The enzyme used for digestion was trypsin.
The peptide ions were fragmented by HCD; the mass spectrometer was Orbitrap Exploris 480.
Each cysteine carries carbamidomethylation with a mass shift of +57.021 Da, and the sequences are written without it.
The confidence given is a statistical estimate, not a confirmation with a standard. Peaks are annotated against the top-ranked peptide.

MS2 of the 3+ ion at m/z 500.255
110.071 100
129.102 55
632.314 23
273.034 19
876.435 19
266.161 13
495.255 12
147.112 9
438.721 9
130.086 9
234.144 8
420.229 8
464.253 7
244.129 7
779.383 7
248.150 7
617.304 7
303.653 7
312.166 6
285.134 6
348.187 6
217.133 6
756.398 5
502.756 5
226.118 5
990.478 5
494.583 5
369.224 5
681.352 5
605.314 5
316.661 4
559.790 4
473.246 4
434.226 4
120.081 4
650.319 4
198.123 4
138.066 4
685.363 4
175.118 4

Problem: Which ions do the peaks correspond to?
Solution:
y1 +K	147.11
y2 +S	234.14
y3 +N	348.19
y4 +F	495.26
y5 +H	632.31
y5^2	316.66
y6 +F	779.38
y7 +P	876.44
y7^2	438.72
y8 +N	990.48
y9^2 +K	559.79
y10^2 +N[+0.9840]	617.30
y11^2 +K	681.35
b2 +HK	266.16
b5^2 +N[+0.9840]KN	312.17
b7^2 +PF	434.23
b8^2 +H	502.76
y1-H2O	129.10
y1-NH3	130.09
b2-H2O	248.15
b5-H2O	605.31
b5-NH3^2	303.65
p-NH3^3	494.58
internal KN[+0.9840]	244.13
internal FH	285.13
immonium H	110.07
immonium F	120.08

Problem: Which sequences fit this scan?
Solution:
  HKN[+0.9840]KNPFHFNSK (98%)

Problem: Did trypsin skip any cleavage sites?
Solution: 2, C-terminal to K2 and K4.

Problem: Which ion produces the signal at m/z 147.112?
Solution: At m/z 147.112: y1, corresponding to the last residue (K), charge 1+.